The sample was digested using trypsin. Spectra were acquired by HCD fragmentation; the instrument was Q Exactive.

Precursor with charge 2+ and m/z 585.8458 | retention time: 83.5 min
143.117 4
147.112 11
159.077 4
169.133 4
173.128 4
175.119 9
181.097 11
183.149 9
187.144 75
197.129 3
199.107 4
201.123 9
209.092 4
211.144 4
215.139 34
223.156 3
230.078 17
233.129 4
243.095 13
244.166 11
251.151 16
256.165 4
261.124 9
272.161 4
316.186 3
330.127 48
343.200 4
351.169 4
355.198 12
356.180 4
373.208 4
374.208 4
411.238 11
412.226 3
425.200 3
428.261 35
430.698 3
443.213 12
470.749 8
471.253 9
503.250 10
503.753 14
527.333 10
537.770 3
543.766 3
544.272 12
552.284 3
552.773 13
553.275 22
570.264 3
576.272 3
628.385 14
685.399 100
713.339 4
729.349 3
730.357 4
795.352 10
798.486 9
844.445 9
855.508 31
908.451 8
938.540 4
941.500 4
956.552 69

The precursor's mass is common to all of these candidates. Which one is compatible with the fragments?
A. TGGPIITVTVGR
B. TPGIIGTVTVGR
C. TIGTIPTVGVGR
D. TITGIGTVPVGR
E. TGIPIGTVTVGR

D, that is, TITGIGTVPVGR. Count of matched b and y ions: 2 for A, 2 for B, 8 for C, 11 for D and 3 for E.

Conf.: confident, 99%
Assigned peaks: 159.077 (internal TG); 173.128 (internal TV-CO); 175.119 (y1); 187.144 (a2); 197.129 (b2-H2O); 201.123 (internal TV); 215.139 (b2); 272.161 (internal ITG); 316.186 (b3); 343.200 (y7++); 355.198 (b4-H2O); 373.208 (b4); 411.238 (y4-NH3); 428.261 (y4); 527.333 (y5); 685.399 (y7); 798.486 (y8); 855.508 (y9); 938.540 (y10-H2O); 956.552 (y10)